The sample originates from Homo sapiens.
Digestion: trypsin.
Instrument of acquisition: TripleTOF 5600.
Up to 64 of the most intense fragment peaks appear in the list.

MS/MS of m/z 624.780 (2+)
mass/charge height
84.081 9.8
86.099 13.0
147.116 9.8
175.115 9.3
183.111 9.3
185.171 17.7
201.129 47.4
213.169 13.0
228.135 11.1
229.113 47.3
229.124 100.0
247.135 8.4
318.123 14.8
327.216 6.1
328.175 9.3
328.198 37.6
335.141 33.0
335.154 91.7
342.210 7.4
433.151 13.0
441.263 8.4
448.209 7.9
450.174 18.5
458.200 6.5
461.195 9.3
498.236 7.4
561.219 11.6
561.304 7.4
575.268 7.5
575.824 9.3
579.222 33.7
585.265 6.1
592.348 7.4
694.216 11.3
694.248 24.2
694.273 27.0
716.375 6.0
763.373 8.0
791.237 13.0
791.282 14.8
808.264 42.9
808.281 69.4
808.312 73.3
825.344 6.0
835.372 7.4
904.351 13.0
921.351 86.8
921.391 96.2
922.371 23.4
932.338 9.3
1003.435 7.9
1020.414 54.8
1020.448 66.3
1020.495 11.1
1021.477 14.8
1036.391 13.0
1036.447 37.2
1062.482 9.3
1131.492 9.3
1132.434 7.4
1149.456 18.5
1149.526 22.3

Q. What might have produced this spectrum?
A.
  VEVLNDEDC(+57.02)R - high, 99%

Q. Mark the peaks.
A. {"921.39": "y7", "335.15": "y2", "808.28": "y6", "1020.45": "y8", "579.22": "y4", "694.25": "y5", "450.17": "y3", "318.12": "y2-NH3", "433.15": "y3-NH3", "86.10": "imm. L/I", "904.35": "y7-NH3", "561.22": "y4-H2O", "175.12": "y1", "461.20": "y7^2", "1131.49": "y9-H2O", "441.26": "b4", "1003.44": "y8-NH3"}

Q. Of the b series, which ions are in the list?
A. b4.

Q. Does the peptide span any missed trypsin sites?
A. The peptide contains none.